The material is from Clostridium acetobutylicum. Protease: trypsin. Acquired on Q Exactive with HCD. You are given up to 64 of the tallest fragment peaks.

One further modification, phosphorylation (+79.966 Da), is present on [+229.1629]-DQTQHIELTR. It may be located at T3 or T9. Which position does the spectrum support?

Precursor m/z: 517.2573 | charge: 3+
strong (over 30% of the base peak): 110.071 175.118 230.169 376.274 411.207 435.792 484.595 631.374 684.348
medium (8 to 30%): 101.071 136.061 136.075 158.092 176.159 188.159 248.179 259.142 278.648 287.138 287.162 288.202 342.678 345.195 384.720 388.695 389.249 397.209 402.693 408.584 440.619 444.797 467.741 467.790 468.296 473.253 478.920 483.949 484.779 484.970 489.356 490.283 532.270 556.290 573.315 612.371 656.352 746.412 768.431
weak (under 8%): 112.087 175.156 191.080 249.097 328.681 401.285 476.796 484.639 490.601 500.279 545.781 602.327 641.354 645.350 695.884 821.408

The fragment evidence, y6++ at 384.720, y5 at 631.374 and y6 at 768.431, agrees with T3 but not with T9. The position is T3, as in [+229.1629]-DQT[+79.9663]QHIELTR.

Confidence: 99%
Peak annotations: 175.118 is y1, 389.249 is y3, 631.374 is y5, 768.431 is y6, 384.720 is y6++, 345.195 is b1, 473.253 is b2, 158.092 is y1-NH3, 500.279 is y4-H2O, 556.290 is b3-H3PO4, 684.348 is b4-H3PO4, 821.408 is b5-H3PO4, 411.207 is b5-H3PO4++, 532.270 is b7-H3PO4++, 484.595 is precursor-H3PO4+++, 101.071 is imm(Q), 110.071 is imm(H), 112.087 is imm(R-NH3), 230.169 is cleaved tag